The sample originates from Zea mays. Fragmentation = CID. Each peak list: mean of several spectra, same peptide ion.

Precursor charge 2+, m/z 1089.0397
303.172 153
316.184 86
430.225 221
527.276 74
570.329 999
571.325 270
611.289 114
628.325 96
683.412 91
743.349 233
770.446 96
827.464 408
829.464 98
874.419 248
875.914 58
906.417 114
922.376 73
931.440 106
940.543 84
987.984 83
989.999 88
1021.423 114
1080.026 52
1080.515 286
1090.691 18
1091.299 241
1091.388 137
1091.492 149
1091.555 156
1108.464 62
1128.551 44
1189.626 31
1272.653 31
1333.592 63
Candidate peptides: {"TTLNPTDYDSELGSIPAVQR": "near certain"}
Formula: C93H149N25O35 | Explained intensity: 77%
Peak identities: [(303.172, "y(2)"), (316.184, "b(3)"), (430.225, "b(4)"), (527.276, "b(5)"), (570.329, "y(5)"), (571.325, "y(5) isotope"), (611.289, "b(6)-NH3"), (628.325, "b(6)"), (683.412, "y(6)"), (743.349, "b(7)"), (770.446, "y(7)"), (827.464, "y(8)"), (874.419, "y(16)++"), (906.417, "b(8)"), (931.440, "y(17)++"), (940.543, "y(9)"), (987.984, "y(18)++"), (1021.423, "b(9)"), (1080.026, "precursor-H2O++"), (1080.515, "precursor-NH3++"), (1108.464, "b(10)")]